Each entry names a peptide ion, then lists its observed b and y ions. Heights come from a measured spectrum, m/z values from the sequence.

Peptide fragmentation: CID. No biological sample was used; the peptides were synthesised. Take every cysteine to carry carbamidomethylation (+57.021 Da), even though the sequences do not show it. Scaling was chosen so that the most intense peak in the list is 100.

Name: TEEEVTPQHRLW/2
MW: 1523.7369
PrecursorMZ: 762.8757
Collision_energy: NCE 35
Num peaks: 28
231.098 4 b(2)
318.181 1 y(2)
360.140 6 b(3)
418.730 4 y(6)^2
469.254 4 y(7)^2
474.282 16 y(3)
489.183 14 b(4)
518.788 1 y(8)^2
526.238 1 b(9)^2
583.309 5 y(9)^2
588.251 8 b(5)
604.289 24 b(10)^2
611.341 16 y(4)
647.831 29 y(10)^2
660.831 40 b(11)^2
689.299 11 b(6)
712.352 2 y(11)^2
739.400 7 y(5)
786.352 1 b(7)
836.453 100 y(6)
914.410 2 b(8)
937.500 63 y(7)
1036.569 15 y(8)
1051.469 8 b(9)
1165.611 4 y(9)
1207.570 4 b(10)
1294.654 3 y(10)
1320.654 1 b(11)

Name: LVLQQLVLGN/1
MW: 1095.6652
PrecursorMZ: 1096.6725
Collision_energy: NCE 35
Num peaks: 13
326.244 1 b(3)
402.235 1 y(4)
454.302 3 b(4)
515.319 1 y(5)
582.361 8 b(5)
643.377 2 y(6)
695.445 24 b(6)
771.436 2 y(7)
794.513 72 b(7)
884.520 4 y(8)
907.598 100 b(8)
964.619 47 b(9)
983.588 1 y(9)

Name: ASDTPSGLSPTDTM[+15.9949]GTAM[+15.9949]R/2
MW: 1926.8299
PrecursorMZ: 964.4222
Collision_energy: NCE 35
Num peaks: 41
322.154 1 y(2)
375.151 4 b(4)
393.191 3 y(3)
472.204 1 b(5)
494.239 1 y(4)
508.213 1 y(9)^2
551.261 6 y(5)
556.739 1 y(10)^2
559.236 2 b(6)
600.255 1 y(11)^2
616.257 1 b(7)
656.797 1 y(12)^2
685.308 4 y(13)^2
698.296 5 y(6)
728.824 1 y(14)^2
729.341 25 b(8)
777.350 90 y(15)^2
799.344 25 y(7)
816.373 30 b(9)
827.874 20 y(16)^2
885.388 4 y(17)^2
913.426 1 b(10)
914.371 9 y(8)
928.904 2 y(18)^2
1014.474 2 b(11)
1015.418 3 y(9)
1112.471 100 y(10)
1129.501 9 b(12)
1199.503 96 y(11)
1230.548 2 b(13)
1312.587 7 y(12)
1369.609 14 y(13)
1377.584 3 b(14)
1434.605 1 b(15)
1456.641 3 y(14)
1535.653 3 b(16)
1553.693 12 y(15)
1606.690 1 b(17)
1654.741 1 y(16)
1753.725 2 b(18)
1769.768 1 y(17)

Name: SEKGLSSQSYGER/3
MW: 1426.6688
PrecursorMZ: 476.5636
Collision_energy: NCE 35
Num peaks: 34
173.092 1 b(3)^2
175.119 4 y(1)
181.095 1 y(3)^2
217.082 8 b(2)
258.145 2 b(5)^2
262.627 11 y(4)^2
301.661 2 b(6)^2
304.162 6 y(2)
306.143 12 y(5)^2
345.177 16 b(3)
361.183 83 y(3)
370.172 18 y(6)^2
402.198 1 b(4)
409.206 63 b(8)^2
413.688 13 y(7)^2
452.722 63 b(9)^2
457.204 23 y(8)^2
513.746 1 y(9)^2
515.282 22 b(5)
524.246 70 y(4)
534.254 30 b(10)^2
542.257 4 y(10)^2
562.765 4 b(11)^2
602.314 19 b(6)
606.304 20 y(11)^2
611.278 100 y(5)
627.286 4 b(12)^2
670.826 2 y(12)^2
689.346 16 b(7)
739.337 7 y(6)
817.405 11 b(8)
826.369 1 y(7)
904.437 5 b(9)
913.401 1 y(8)

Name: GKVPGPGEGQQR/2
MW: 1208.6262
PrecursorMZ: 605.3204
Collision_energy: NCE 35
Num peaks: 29
175.119 1 y(1)
186.124 6 b(2)
285.192 16 b(3)
297.174 1 b(7)^2
303.178 1 y(2)
382.245 1 b(4)
386.191 5 y(7)^2
390.206 1 b(9)^2
414.702 2 y(8)^2
431.236 1 y(3)
439.266 1 b(5)
454.235 1 b(10)^2
463.228 70 y(9)^2
488.258 4 y(4)
512.762 30 y(10)^2
518.265 1 b(11)^2
536.319 1 b(6)
576.810 1 y(11)^2
593.341 1 b(7)
617.300 1 y(5)
674.322 1 y(6)
722.383 2 b(8)
771.374 4 y(7)
779.405 1 b(9)
828.396 4 y(8)
907.463 1 b(10)
925.449 100 y(9)
1024.517 5 y(10)
1035.522 1 b(11)

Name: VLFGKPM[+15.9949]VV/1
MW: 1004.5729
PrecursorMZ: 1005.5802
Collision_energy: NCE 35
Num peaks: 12
360.228 8 b(3)
364.190 1 y(3)
417.250 16 b(4)
461.243 30 y(4)
545.345 76 b(5)
589.338 7 y(5)
642.397 8 b(6)
646.359 28 y(6)
789.433 12 b(7)
793.428 32 y(7)
888.501 100 b(8)
906.512 8 y(8)

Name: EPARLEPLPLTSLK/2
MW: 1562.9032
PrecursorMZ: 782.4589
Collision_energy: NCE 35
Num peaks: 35
227.103 1 b(2)
260.197 2 y(2)
298.140 1 b(3)
347.229 4 y(3)
386.252 1 y(7)^2
397.214 1 b(7)^2
448.277 6 y(4)
454.241 1 b(4)
499.300 1 y(9)^2
502.282 2 b(9)^2
558.824 2 b(10)^2
561.361 1 y(5)
567.325 5 b(5)
609.348 2 b(11)^2
633.893 1 y(11)^2
652.864 1 b(12)^2
658.413 18 y(6)
669.411 3 y(12)^2
696.367 14 b(6)
709.406 5 b(13)^2
717.938 100 y(13)^2
771.497 1 y(7)
793.420 1 b(7)
868.550 17 y(8)
906.504 22 b(8)
997.593 2 y(9)
1003.557 1 b(9)
1110.677 4 y(10)
1116.641 8 b(10)
1217.689 4 b(11)
1266.778 1 y(11)
1304.721 4 b(12)
1337.815 1 y(12)
1417.805 7 b(13)
1434.868 1 y(13)